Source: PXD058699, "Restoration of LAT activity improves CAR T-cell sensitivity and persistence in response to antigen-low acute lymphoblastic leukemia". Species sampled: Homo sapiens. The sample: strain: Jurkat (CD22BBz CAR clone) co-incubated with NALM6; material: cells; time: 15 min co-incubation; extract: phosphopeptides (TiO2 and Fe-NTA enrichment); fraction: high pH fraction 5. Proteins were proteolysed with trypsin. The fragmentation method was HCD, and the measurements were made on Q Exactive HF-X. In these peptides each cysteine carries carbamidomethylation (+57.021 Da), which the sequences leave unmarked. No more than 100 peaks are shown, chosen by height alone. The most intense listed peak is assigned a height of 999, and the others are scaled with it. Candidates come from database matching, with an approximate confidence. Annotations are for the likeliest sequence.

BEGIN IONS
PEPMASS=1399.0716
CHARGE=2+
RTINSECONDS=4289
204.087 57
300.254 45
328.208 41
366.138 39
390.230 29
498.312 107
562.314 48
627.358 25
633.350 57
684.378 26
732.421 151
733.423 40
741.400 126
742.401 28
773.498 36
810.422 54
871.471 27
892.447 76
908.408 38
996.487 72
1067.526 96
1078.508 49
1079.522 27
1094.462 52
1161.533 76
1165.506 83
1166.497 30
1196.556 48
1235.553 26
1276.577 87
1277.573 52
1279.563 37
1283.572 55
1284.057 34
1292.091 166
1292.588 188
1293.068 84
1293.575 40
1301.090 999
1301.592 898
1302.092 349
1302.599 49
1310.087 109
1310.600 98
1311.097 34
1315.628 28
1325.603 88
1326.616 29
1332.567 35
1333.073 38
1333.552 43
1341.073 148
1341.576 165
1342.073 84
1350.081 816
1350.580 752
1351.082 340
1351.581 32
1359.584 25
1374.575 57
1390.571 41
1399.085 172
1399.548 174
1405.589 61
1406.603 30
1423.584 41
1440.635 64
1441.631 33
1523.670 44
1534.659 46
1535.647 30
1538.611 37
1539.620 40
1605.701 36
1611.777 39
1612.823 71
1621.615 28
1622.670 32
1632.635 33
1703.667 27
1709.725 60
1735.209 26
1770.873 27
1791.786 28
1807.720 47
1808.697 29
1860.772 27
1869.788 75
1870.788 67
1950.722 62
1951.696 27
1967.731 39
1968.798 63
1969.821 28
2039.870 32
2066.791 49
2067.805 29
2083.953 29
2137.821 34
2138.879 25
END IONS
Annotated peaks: 1350.081 parent-H3PO4^2+, 1350.580 parent-H3PO4^2+ iso1, 1351.082 parent-H3PO4^2+ iso2, 732.421 b7, 741.400 y7, 498.312 y4, 1067.526 y11-H3PO4, 1325.603 y13-H3PO4, 1276.577 b12-H3PO4, 1165.506 y11, 892.447 b8, 1161.533 b11-H3PO4, 996.487 y10-H3PO4, 1440.635 y14-H3PO4, 1405.589 y13-H2O, 1374.575 b12, 633.350 b6, 810.422 y8-H3PO4, 1277.573 b12-H3PO4 iso1, 1094.462 y10, 1078.508 b10, 2066.791 y19-H3PO4, 1196.556 y12-H3PO4, 562.314 b5, 1807.720 y17-H3PO4, 1534.659 b14-H3PO4, 328.208 y2, 1423.584 y13, 1390.571 parent-NH3^2+, 733.423 b7 iso1, 1539.620 y14 iso1, 1967.731 y18-H3PO4, 908.408 y8, 1538.611 y14, 1605.701 b15-H3PO4, 2137.821 y20-H3PO4, 1632.635 b14, 1441.631 y14-H3PO4 iso1, 1351.581 parent-H3PO4^2+ iso3, 1406.603 y13-H2O iso1, 1326.616 y13-H3PO4 iso1, 2067.805 y19-H3PO4 iso1, 390.230 b3, 742.401 y7 iso1, 1791.786 b17-H3PO4, 1703.667 b15, 684.378 y6, 627.358 y5
Suggested sequence: K[+4.0251]QETAAVCGET[+79.9663]DEEAGES[+79.9663]GGEGIFR[+6.0201] [near certain]
PTMs: a SILAC label on K1, phosphorylation on T11, phosphorylation on S18 and a heavy SILAC label on R25
Formula: C100[13C]6H165[2H]4N31O51P2S
Calculated mass: 2796.1232 Da
Error: +1.9 ppm
Organism: Homo sapiens
Neutral mass: 2796.129 Da
Order taken from the database: K1-E3, T4-A5, G9-E10, G16-E17, G22-I23, F24-R25